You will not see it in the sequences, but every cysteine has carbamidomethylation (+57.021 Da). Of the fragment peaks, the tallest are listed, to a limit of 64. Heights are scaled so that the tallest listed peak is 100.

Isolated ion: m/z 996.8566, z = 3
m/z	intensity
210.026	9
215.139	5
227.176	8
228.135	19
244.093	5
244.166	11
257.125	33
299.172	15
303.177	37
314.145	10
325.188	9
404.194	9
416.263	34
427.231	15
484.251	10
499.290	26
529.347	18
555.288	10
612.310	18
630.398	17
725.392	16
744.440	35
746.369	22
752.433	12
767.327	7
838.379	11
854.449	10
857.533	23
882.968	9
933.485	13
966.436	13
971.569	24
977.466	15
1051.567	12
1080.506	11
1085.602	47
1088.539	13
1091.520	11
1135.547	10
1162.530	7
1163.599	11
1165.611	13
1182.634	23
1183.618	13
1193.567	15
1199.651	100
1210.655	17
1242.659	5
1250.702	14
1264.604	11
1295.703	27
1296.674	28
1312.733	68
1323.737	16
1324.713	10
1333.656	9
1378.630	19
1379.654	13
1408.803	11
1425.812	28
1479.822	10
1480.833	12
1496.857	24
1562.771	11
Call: GQAFSFEAQGGLANIAILNNNLNTLIQR via the M+1 peak
Assignment confidence: fairly high
Mods: none
Theoretical neutral mass: 2986.5625 Da
Protein: HLA class II histocompatibility antigen, DP alpha 1 chain (HLA-DPA1, P20036)
Protein positions: 80-107
Species: Homo sapiens
Stretches of unproven order: G1-A3, S5-E7, G10-L12, Q27-R28
Matched peaks:
| m/z | ion |
|---|---|
| 303.177 | y2 |
| 416.263 | y3 |
| 529.347 | y4 |
| 630.398 | y5 |
| 744.440 | y6 |
| 857.533 | y7 |
| 971.569 | y8 |
| 1085.602 | y9 |
| 1199.651 | y10 |
| 1312.733 | y11 |
| 1425.812 | y12 |
| 1496.857 | y13 |
| 257.125 | b3 |
| 404.194 | b4 |
| 767.327 | b7 |
| 838.379 | b8 |
| 966.436 | b9 |
| 1193.567 | b12 |
| 1264.604 | b13 |
| 1378.630 | b14 |
| 1562.771 | b16 |
| 1182.634 | y10-NH3 |
| 1295.703 | y11-NH3 |
| 1408.803 | y12-NH3 |
| 1479.822 | y13-NH3 |
| 215.139 | internal TL |
| 227.176 | internal IL |
| 228.135 | internal NI |
| 299.172 | internal LAN |
| 314.145 | internal AQGG |
| 1480.833 | y13-NH3 iso1 |

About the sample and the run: The sample was prepared from Homo sapiens. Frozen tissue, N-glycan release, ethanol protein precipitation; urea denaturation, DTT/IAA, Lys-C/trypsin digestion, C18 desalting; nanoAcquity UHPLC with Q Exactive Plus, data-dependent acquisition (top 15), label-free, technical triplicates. Recorded for this sample: material: lung tissue; clinical group: adjacent non-malignant lung tissue; method: nanoLC-MS/MS, Q Exactive Plus, data-dependent, label-free. Method used for fragmentation: HCD.